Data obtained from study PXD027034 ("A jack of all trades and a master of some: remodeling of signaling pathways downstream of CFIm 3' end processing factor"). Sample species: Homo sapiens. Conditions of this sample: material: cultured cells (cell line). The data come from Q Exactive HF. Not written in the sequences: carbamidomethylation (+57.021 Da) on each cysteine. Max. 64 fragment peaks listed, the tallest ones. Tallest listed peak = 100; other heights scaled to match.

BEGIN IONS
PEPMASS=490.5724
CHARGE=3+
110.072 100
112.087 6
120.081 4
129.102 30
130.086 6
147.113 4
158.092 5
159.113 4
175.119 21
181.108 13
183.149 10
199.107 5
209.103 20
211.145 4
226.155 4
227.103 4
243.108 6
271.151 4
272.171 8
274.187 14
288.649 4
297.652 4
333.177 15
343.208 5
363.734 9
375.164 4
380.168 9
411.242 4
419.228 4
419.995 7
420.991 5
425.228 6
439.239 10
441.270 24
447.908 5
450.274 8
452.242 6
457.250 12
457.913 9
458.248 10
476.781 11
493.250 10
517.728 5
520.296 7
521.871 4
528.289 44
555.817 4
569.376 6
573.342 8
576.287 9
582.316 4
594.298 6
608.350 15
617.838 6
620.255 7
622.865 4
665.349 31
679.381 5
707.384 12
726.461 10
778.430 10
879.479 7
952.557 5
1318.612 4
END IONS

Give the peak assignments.
175.119 is y1 | 274.187 is y2 | 209.103 is b2 | 380.168 is b4 | 493.250 is b5 | 594.298 is b6 | 297.652 is b6^2 | 707.384 is b7 | 458.248 is b9^2 | 158.092 is y1-17 | 343.208 is y3-98 | 457.250 is y4-98 | 528.289 is y5-98 | 665.349 is y6-98 | 333.177 is y6-98^2 | 778.430 is y7-98 | 879.479 is y8-98 | 582.316 is y11-98^2 | 617.838 is y12-98^2 | 576.287 is b6-18 | 288.649 is b6-18^2 | 181.108 is a2 | 679.381 is a7 | 457.913 is parent-98^3 | 243.108 is internal AGN | 110.072 is imm H | 112.087 is imm R-17

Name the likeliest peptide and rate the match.
HAGNLTLHANS[Phospho]VR
Confidence in the match: 0.99
Alternatives: none in contention